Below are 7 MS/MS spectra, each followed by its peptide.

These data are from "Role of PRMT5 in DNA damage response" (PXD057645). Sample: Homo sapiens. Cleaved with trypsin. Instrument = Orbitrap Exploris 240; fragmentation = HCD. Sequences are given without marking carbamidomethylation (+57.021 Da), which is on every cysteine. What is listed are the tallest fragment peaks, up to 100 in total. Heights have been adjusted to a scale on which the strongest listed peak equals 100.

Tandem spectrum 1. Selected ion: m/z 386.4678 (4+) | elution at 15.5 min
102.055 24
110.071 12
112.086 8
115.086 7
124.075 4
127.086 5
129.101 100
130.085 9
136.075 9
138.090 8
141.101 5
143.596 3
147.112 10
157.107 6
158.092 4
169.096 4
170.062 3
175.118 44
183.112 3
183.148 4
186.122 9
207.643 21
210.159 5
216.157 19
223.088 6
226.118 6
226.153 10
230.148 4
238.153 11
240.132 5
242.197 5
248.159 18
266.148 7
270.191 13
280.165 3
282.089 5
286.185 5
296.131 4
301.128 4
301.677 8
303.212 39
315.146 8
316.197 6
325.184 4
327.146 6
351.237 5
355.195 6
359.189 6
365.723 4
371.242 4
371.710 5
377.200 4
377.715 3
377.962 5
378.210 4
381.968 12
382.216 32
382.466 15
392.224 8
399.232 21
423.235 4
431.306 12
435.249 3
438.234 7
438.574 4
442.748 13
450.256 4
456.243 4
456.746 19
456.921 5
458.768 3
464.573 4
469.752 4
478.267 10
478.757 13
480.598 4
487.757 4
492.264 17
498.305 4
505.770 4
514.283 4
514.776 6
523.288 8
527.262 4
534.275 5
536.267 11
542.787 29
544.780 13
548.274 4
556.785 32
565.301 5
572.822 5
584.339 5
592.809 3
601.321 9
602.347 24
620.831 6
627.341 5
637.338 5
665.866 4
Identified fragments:
102.055,imm. E
129.101,y1-H2O
130.085,y1-NH3
147.112,y1
186.122,a2
230.148,y2-H2O
248.159,y2
301.677,y5²⁺
325.184,b3-NH3
355.195,internal PKE
359.189,y3-H2O
365.723,y6²⁺
377.200,y3
423.235,y7²⁺
456.243,internal PKET
478.757,y8-H2O²⁺
487.757,y8²⁺
536.267,y9-NH3²⁺
544.780,y9²⁺
584.339,y5-H2O
592.809,y10-NH3²⁺
601.321,y10²⁺
602.347,y5
First choice: NVKLNEDKPKETK
How sure: confident, 99%
Modified residues: none
Intensity explained: 31%
From protein: Peptidyl-prolyl cis-trans isomerase FKBP3 (FKBP3, Q00688)
Residues: 87-99
Species: Homo sapiens
Stretches of unproven order: N1-K3, P9-K10

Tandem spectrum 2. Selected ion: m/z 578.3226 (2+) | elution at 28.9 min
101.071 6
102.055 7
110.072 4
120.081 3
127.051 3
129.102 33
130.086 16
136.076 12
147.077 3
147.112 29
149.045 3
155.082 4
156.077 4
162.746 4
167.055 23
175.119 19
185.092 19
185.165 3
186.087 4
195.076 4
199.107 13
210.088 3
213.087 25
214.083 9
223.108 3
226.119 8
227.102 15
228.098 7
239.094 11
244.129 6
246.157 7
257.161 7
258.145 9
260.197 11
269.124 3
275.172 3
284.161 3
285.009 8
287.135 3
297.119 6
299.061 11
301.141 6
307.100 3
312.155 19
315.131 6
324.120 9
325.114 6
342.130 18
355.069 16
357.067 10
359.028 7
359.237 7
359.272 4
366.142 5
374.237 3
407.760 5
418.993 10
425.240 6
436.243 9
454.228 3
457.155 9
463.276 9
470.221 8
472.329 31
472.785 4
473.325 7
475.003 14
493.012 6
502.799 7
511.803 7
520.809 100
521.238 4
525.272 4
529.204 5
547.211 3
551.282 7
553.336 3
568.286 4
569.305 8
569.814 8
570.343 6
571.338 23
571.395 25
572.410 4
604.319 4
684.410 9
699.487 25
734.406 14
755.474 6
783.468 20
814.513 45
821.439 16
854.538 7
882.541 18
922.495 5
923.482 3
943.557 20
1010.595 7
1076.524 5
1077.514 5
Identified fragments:
102.055,imm. E
175.119,y1
185.092,a2
195.076,b2-H2O
213.087,b2
246.157,y2
324.120,b3-H2O
342.130,b3
359.237,y3
407.760,y7²⁺
457.155,b4
463.276,y8-H2O²⁺
470.221,internal PEDK
472.329,y4
511.803,y9-H2O²⁺
520.809,y9²⁺
569.814,precursor-NH3²⁺
571.395,y5
699.487,y6
814.513,y7
943.557,y8
First choice: DPEDKVILAR
How sure: confident, 99%
Modified residues: none
Intensity explained: 39%
From protein: Transmembrane emp24 domain-containing protein 9 (TMED9, Q9BVK6)
Residues: 91-100
Species: Homo sapiens
Stretches of unproven order: none

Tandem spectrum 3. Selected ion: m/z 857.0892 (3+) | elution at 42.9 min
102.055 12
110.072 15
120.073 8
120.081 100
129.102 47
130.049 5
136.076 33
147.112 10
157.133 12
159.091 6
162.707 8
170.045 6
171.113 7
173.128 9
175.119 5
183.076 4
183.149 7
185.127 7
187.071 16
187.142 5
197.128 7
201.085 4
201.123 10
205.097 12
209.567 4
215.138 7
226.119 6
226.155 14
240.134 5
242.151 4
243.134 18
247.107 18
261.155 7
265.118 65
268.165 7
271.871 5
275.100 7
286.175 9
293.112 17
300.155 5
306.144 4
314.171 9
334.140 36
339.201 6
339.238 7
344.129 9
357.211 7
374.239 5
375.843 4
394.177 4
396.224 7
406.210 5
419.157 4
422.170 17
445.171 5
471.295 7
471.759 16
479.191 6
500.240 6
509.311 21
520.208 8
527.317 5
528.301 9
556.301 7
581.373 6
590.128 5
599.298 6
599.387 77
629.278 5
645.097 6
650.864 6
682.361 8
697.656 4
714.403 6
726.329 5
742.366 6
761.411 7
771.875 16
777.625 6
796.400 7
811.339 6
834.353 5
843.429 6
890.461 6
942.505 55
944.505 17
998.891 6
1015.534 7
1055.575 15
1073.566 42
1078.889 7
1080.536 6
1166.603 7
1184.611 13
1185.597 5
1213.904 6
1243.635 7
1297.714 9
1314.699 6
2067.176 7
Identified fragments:
102.055,a1
120.081,imm. F
129.102,y1-H2O
136.076,imm. Y
147.112,y1
157.133,internal AI-CO
183.076,internal EA-H2O
185.127,internal AI
187.071,internal GE
201.085,internal EA
205.097,internal FG
215.138,internal EI-CO
226.155,internal PK
243.134,internal EI
261.155,y2
265.118,a2
275.100,b2-H2O
293.112,b2
300.155,internal GEI
314.171,internal IEA
334.140,internal FGE
339.238,internal PKL
344.129,internal PMD
357.211,y3-NH3
374.239,y3
422.170,b3-H2O
471.759,y8²⁺
479.191,b4-H2O
528.301,y9²⁺
599.387,y5
682.361,internal PMDPKL
714.403,y6
890.461,y16-NH3²⁺
942.505,y8
1055.575,y9
1297.714,y11
First choice: EYFGEFGEIEAIELPMDPKLNK
How sure: probable, 90%
Modified residues: none
Intensity explained: 59%
From protein: Heterogeneous nuclear ribonucleoprotein A/B (HNRNPAB, Q99729)
Residues: 172-193
Species: Homo sapiens
Stretches of unproven order: E1-Y2, F3-A11, I12-E13, P15-M16, P18-K19

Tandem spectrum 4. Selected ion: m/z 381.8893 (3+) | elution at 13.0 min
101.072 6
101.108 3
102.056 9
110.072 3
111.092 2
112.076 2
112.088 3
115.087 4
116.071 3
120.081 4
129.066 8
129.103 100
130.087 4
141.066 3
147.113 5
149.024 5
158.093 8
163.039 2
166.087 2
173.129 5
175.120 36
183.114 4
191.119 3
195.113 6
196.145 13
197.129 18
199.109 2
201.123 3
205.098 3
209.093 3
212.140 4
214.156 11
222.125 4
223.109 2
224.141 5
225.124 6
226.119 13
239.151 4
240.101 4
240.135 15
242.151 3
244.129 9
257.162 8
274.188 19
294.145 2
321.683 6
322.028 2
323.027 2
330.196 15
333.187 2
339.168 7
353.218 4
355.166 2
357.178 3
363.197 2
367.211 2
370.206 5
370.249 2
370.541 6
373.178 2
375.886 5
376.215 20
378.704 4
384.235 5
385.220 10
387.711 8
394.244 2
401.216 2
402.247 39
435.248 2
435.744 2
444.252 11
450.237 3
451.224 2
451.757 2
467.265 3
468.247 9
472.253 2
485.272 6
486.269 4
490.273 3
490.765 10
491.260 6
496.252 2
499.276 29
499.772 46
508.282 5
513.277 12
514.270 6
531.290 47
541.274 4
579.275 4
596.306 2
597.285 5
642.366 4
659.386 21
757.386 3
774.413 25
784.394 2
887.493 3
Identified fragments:
101.072,imm. Q
101.108,a1
102.056,imm. E
112.088,imm. R-NH3
158.093,y1-NH3
175.120,y1
214.156,internal QL-CO
239.151,b2-H2O
240.135,b2-NH3
242.151,internal QL
244.129,internal DK
257.162,b2
274.188,y2
321.683,y5-NH3²⁺
330.196,y5²⁺
353.218,b3-NH3
357.178,internal QLD
363.197,b6-NH3²⁺
370.249,b3
375.886,precursor-H2O³⁺
376.215,precursor-NH3³⁺
378.704,y6-H2O²⁺
384.235,y3-H2O
385.220,y3-NH3
387.711,y6²⁺
402.247,y3
435.248,y7-H2O²⁺
435.744,b7²⁺
444.252,y7²⁺
467.265,b4-H2O
468.247,b4-NH3
485.272,b4
499.276,y8-H2O²⁺
499.772,y8-NH3²⁺
508.282,y8²⁺
513.277,y4-H2O
531.290,y4
659.386,y5
757.386,y6-NH3
774.413,y6
887.493,y7
First choice: KQLDKEQVR
How sure: confident, 99%
Modified residues: none
Intensity explained: 58%
From protein: Ribosomal L1 domain-containing protein 1 (RSL1D1, O76021)
Residues: 29-37
Species: Homo sapiens
Stretches of unproven order: none

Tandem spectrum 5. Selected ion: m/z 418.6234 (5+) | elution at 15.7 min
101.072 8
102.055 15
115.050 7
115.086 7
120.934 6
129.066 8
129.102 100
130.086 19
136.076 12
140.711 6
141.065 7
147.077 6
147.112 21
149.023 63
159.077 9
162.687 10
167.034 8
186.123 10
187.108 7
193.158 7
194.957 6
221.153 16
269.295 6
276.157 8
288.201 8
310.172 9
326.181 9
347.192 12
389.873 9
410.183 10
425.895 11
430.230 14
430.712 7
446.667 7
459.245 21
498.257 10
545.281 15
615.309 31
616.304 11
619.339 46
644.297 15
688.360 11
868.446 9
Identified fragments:
101.072,imm. Q
102.055,imm. E
129.102,y1-H2O
130.086,y1-NH3
147.112,y1
276.157,y2
310.172,y6²⁺
347.192,y3
430.230,b4
459.245,y14³⁺
545.281,y11²⁺
615.309,b7
619.339,y6
688.360,y14²⁺
First choice: KTAEAGGVTGKGQDGIGSKAEK
How sure: probable, 90%
Modified residues: none
Intensity explained: 52%
From protein: Poly [ADP-ribose] polymerase 1 (PARP1, P09874)
Residues: 87-108
Species: Homo sapiens
Stretches of unproven order: K1-E4, A5-G7, T9-K11, G12-I16, G17-K19

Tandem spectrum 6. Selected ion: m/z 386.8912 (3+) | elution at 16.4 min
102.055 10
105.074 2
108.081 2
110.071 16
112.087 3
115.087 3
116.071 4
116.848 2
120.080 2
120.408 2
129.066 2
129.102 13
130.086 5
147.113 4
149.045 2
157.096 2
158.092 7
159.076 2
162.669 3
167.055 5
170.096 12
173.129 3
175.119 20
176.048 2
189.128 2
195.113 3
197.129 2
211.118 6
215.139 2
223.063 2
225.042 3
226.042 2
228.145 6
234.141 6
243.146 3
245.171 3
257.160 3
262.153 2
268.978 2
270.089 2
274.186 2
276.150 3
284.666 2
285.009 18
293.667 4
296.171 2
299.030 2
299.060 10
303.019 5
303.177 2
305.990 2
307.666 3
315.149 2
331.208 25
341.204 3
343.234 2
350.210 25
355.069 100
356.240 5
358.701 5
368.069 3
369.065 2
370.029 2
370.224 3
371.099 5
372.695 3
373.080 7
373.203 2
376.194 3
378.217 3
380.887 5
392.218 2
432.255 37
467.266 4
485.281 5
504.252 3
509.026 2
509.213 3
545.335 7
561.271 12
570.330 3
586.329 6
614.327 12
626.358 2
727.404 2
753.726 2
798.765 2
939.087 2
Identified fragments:
102.055,imm. E
112.087,imm. R-NH3
158.092,y1-NH3
175.119,y1
211.118,b2-NH3
228.145,b2
234.141,b4-H2O²⁺
243.146,b4²⁺
257.160,y2-NH3
274.186,y2
307.666,b5²⁺
331.208,y3
356.240,b3
380.887,precursor-H2O³⁺
432.255,y4
467.266,b4-H2O
485.281,b4
545.335,y5
586.329,a5
614.327,b5
727.404,b6
First choice: ARKEELTGVR
How sure: confident, 99%
Modified residues: none
Intensity explained: 33%
From protein: Nucleolar pre-ribosomal-associated protein 1 (URB1, O60287)
Residues: 25-34
Species: Homo sapiens
Stretches of unproven order: A1-R2

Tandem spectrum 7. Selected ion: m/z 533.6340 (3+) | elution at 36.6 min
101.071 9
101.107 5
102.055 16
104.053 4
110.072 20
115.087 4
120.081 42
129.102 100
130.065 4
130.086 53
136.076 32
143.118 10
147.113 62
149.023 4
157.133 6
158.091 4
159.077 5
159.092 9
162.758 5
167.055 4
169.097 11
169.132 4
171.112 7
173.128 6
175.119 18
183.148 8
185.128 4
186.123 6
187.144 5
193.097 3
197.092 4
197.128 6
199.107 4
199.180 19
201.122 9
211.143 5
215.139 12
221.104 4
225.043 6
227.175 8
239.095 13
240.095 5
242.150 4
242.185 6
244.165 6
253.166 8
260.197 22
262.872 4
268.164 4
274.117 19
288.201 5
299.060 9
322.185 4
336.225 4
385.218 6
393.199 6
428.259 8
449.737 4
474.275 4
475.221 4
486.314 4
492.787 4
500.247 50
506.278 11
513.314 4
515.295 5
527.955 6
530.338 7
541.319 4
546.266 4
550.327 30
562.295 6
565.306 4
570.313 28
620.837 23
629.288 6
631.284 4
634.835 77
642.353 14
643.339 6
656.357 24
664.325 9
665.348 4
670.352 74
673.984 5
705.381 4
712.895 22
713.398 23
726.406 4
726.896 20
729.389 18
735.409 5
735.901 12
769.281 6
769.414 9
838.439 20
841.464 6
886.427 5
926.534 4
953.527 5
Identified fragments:
101.071,imm. Q
101.107,imm. K
102.055,imm. E
129.102,y1-H2O
130.086,y1-NH3
147.113,y1
242.185,y2-H2O
253.166,b2-NH3
260.197,y2
385.218,b3
393.199,b6²⁺
449.737,b7²⁺
500.247,b4
506.278,b8²⁺
527.955,precursor-NH3³⁺
541.319,y9-H2O²⁺
550.327,y9²⁺
570.313,b9²⁺
629.288,b5
634.835,b10²⁺
656.357,y11-H2O²⁺
665.348,y11²⁺
670.352,b11²⁺
726.896,b12²⁺
First choice: IRDDERLLQEALK
How sure: confident, 99%
Modified residues: none
Intensity explained: 50%
From protein: Surfeit locus protein 6 (SURF6, O75683)
Residues: 282-294
Species: Homo sapiens
Stretches of unproven order: I1-R2